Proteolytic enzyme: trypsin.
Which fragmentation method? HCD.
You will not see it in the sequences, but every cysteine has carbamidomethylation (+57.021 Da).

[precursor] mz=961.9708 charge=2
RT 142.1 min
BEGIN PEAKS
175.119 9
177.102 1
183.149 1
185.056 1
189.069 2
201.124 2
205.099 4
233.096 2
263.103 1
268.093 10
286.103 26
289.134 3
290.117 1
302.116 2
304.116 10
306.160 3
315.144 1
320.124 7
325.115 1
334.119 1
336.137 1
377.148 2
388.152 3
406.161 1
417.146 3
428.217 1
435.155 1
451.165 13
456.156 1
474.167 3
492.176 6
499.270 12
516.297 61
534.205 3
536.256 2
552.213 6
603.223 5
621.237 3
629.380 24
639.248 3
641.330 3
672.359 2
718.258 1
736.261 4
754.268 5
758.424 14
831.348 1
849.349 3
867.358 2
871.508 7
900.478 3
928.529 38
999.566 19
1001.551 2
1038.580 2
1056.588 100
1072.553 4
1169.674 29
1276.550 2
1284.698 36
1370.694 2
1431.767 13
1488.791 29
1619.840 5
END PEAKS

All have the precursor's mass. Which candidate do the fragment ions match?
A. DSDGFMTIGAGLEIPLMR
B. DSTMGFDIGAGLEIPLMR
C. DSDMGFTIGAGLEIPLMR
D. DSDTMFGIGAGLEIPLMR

B
The number of matched b and y ions is 12 for A, 20 for B, 12 for C and 12 for D.

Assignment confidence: high
Peak assignments: 1056.588 y10 | 516.297 y4 | 928.529 y8 | 1284.698 y12 | 1169.674 y11 | 1488.791 y14 | 286.103 b3-H2O | 629.380 y5 | 999.566 y9 | 758.424 y6 | 451.165 internal MGFD | 1431.767 y13 | 499.270 y4-NH3 | 304.116 b3 | 175.119 y1 | 871.508 y7 | 320.124 internal GFD | 492.176 b5 | 1619.840 y15 | 754.268 b7 | 736.261 b7-H2O | 205.099 internal GF | 417.146 b4-H2O | 621.237 b6-H2O | 474.167 b5-H2O | 639.248 b6 | 306.160 y2 | 849.349 b8-H2O | 289.134 y2-NH3 | 233.096 internal TM | 867.358 b8 | 1276.550 b13-H2O | 377.148 internal STMG | 1038.580 y10-H2O | 189.069 internal MG | 336.137 internal MGF | 185.056 b2-H2O | 290.117 internal TMG | 263.103 internal FD | 435.155 b4 | 177.102 internal GF-CO